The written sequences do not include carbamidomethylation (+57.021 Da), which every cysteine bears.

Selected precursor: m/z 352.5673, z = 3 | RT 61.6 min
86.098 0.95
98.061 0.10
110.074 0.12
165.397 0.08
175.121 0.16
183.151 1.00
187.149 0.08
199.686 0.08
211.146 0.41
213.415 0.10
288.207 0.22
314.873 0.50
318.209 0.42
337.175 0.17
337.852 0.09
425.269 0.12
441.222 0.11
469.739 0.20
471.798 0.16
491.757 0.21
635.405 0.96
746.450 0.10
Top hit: LPPLPLHIR
ID confidence: very strong
Other candidates: none found
Elemental formula: C51H86N14O10 | Monoisotopic mass: 1054.6651 Da | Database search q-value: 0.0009 | Protein match: Phosphatase and actin regulator 4 (PHACTR4, Q8IZ21) | Location: 412-420 | Protein's organism: Homo sapiens | Precursor neutral mass: 1054.680 Da
Explained peaks:
86.098 0.95 <imm(L/I)>
98.061 0.10 <?>
110.074 0.12 <imm(H)>
165.397 0.08 <?>
175.121 0.16 <y(1)>
183.151 1.00 <a(2)>
187.149 0.08 <?>
199.686 0.08 <?>
211.146 0.41 <b(2)>
213.415 0.10 <?>
288.207 0.22 <y(2)>
314.873 0.50 <y(8)+++>
318.209 0.42 <y(5)++>
337.175 0.17 <?>
337.852 0.09 <?>
425.269 0.12 <y(3)>
441.222 0.11 <?>
469.739 0.20 <?>
471.798 0.16 <y(8)++>
491.757 0.21 <?>
635.405 0.96 <y(5)>
746.450 0.10 <?>

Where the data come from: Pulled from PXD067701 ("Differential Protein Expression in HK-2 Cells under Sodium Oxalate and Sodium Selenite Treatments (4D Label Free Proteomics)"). This sample is of Homo sapiens origin. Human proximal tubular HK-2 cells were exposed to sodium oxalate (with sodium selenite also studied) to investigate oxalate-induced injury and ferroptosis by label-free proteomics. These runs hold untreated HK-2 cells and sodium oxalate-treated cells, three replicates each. Conditions of this sample: strain: HK-2; material: cells; treatment: sodium oxalate. The digestion used trypsin. Note that the data were acquired on Q Exactive with HCD fragmentation.